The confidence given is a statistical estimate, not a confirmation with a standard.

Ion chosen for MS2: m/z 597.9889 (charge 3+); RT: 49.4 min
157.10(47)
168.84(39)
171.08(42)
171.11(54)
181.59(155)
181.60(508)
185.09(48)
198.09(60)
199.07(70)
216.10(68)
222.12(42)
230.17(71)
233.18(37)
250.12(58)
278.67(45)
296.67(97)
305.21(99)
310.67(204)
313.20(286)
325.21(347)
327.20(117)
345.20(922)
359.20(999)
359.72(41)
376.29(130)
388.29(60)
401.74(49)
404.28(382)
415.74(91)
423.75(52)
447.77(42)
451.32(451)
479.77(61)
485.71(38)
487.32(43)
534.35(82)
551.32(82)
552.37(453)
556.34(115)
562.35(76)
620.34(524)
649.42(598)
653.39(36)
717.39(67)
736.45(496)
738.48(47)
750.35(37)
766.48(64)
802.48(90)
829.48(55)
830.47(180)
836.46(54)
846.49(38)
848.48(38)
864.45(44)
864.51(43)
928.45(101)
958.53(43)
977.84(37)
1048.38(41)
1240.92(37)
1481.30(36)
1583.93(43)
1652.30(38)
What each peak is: y1 +K(tmtpro) at 451.32, y2 +T at 552.37, y3 +P at 649.42, y3^2+ at 325.21, y4 +S at 736.45, y5 +Q at 864.51, b1 +(tmtpro)-V at 404.28, b2 +M(ox) at 551.32, b5 +S(ph)PL at 928.45, y2-H2O at 534.35, y4-H2O^2+ at 359.72, y5-H2O at 846.49, y5-H2O^2+ at 423.75, b2-CH4SO at 487.32, b3-H3PO4 at 620.34, b4-H3PO4 at 717.39, b5-H3PO4 at 830.47, b5-CH4SO at 864.45, b6-H3PO4 at 958.53, a1 at 376.29, internal-SP-CO at 157.10, internal-SP at 185.09, internal-QS-H2O at 198.09, internal-QS at 216.10, tag ion at 305.21
Likeliest peptide: (tmtpro)-VM(ox)S(ph)PLQSPTK(tmtpro) (prob. 99%)
Chemical formula: C63[13C]14H133N14[15N]4O25PS
Error: -2.8 ppm
Matched intensity: 48%
Bonds covered: 7 of 9
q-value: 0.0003
Observed mass: 1790.945 Da
Stretches of unproven order: S3-L5

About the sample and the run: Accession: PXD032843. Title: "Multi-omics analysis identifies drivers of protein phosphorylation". The sample was obtained from Mus musculus. Urea lysis, reduction/alkylation, Lys-C/trypsin digestion, TMT16plex (heart, kidney) or TMT11plex (liver) labelling with pooled reference channel, Fe-NTA phosphopeptide enrichment; nanoLC on Orbitrap Eclipse/Lumos, SPS-MS3, FAIMS. Conditions of this sample: strain: Collaborative Cross strains (mixed in multiplex); material: heart; treatment: fasted 6 hours; extract: Fe-NTA phosphopeptide enrichment; multiplexed samples: male and female mice of 58 Collaborative Cross strains plus pooled reference. For digestion, trypsin was used. Fragment ions were generated by HCD.